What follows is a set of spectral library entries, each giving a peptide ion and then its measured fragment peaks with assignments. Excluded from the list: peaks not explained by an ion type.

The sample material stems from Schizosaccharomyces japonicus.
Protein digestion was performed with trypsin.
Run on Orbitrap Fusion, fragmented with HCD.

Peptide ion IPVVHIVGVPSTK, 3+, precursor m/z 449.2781
110.071	8	imm. H
129.102	5	y1-H2O
147.112	7	y1
169.133	11	internal PV-CO
197.128	22	internal PV
223.156	5	internal HI-CO
237.135	8	internal VH
248.161	6	y2
251.149	11	internal HI
273.673	6	b5 2+
286.139	4	internal PST
296.197	7	internal PVV
335.191	6	y3
336.204	10	internal VVH
350.218	14	internal VHI
411.583	19	y12 3+
414.235	12	y4-H2O
432.245	100	y4
460.267	4	y9-H2O 2+
469.277	37	y9 2+
518.345	9	a5
518.812	21	y10 2+
546.340	46	b5
568.347	8	y11 2+
588.335	64	y6
616.872	50	y12 2+
645.408	12	internal PVVHIV
687.403	80	y7
800.488	49	y8
937.548	30	y9
Reliability: firm, 99%